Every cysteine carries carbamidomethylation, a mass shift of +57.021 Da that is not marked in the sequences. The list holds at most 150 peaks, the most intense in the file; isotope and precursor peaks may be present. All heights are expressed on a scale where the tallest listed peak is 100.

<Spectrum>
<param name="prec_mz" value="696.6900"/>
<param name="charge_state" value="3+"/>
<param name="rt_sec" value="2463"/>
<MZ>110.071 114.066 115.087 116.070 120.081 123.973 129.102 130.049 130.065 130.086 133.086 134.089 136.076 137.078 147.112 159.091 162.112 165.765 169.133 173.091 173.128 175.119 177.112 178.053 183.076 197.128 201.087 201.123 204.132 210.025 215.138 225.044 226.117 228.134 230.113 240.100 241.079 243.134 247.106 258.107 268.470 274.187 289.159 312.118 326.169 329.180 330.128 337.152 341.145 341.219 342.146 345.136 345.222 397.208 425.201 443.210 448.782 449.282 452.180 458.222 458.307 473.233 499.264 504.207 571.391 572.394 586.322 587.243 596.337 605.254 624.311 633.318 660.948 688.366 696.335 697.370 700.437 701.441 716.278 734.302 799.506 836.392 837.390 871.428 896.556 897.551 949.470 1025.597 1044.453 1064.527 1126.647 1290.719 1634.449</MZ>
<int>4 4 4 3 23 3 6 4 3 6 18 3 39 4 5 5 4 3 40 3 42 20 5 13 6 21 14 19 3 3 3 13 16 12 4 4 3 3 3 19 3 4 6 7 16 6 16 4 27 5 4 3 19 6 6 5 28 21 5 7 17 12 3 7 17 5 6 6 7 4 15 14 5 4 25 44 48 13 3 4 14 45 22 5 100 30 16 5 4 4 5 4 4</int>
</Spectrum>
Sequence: SIQEPQDYTEPVELLAVR as its M+1 isotope (confidence 55%); alternatively SIQEPQ[Deamidated]DYTEPVELLAVR (confidence 35%)
A deamidated peptide is hard to tell from a heavier isotope of the unmodified one.
Taxon: Homo sapiens
Observed mass: 2087.048 Da (M+1 peak)
Fragment annotation for the first candidate: 896.556 (y8) | 700.437 (y6) | 173.128 (a2) | 169.133 (internal-PV-CO) | 136.076 (Imm-Y) | 897.551 (y8+i) | 448.782 (y8(2+)) | 341.145 (internal-PQD) | 449.282 (y8(2+)+i) | 197.128 (internal-PV) | 175.119 (y1) | 258.107 (internal-QE) | 345.222 (y3) | 201.123 (b2) | 571.391 (y5) | 458.307 (y4) | 226.117 (internal-PQ) | 326.169 (internal-EPV) | 799.506 (y7) | 701.441 (y6+i) | 504.207 (internal-PQDY) | 458.222 (b4) | 329.180 (b3) | 1025.597 (y9) | 572.394 (y5+i) | 1126.647 (y10) | 871.428 (y15-NH3(2+)) | 240.100 (internal-QE-H2O) | 1044.453 (b9-H2O) | 230.113 (internal-QE-CO) | 342.146 (internal-PQD+i) | 605.254 (internal-PQDYT) | 734.302 (internal-PQDYTE) | 274.187 (y2) | 137.078 (Imm-Y+i) | 215.138 (internal-EL-CO) | 243.134 (internal-EL)

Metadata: The sample was obtained from Homo sapiens. Conditions of this sample: material: urine; clinical group: healthy; extract: protein fraction (ultrafiltration retentate, digested); fraction: fraction 3-5; method: LC-MS/MS, Q Exactive. Method used for fragmentation: HCD.